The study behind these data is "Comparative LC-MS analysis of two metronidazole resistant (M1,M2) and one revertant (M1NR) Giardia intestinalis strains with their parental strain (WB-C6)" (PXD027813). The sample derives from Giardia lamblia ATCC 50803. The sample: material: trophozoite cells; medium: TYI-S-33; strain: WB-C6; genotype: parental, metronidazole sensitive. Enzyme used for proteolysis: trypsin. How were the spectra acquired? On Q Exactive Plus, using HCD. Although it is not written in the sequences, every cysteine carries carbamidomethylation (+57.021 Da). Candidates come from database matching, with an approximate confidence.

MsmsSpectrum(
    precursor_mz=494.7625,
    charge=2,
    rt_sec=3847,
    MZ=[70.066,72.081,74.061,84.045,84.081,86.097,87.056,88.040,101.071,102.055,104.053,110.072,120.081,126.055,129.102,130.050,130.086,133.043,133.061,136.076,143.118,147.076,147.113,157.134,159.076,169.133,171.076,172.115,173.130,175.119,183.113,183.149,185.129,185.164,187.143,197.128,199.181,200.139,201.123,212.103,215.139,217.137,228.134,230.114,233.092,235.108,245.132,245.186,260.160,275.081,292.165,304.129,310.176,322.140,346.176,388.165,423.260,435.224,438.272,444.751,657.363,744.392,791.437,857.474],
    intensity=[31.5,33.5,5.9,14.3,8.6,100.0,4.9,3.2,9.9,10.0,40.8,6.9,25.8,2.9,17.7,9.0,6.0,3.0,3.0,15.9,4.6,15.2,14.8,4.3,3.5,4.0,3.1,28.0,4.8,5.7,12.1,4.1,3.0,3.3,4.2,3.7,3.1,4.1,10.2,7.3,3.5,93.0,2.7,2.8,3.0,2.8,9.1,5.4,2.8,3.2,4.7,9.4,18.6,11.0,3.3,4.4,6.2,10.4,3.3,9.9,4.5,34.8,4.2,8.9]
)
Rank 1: MISSFLYK
Probability correct: 99%
Formula: C47H73N9O12S; Calculated mass: 987.5099 Da; Precursor mass error: +0.5 ppm; Cleavages seen: 6 of 7; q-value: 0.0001; Residues the ladder does not order: S4-F5
Matched peaks: y1+ +K (147.113); y2+ +Y (310.176); y3+ +L (423.260); y5+ +SF (657.363); y6+ +S (744.392); y7+ +I (857.474); b2+ +MI (245.132); y1-H2O+ (129.102); y1-NH3+ (130.086); y2-H2O+ (292.165); a2+ (217.137); internal IS-CO (173.130); internal IS-H2O (183.113); internal IS (201.123); internal SF (235.108); internal SSF-H2O (304.129); internal SSF (322.140); internal ISSF (435.224); K-NH3 immonium (84.081); L/I immonium (86.097); M immonium (104.053); F immonium (120.081); Y immonium (136.076)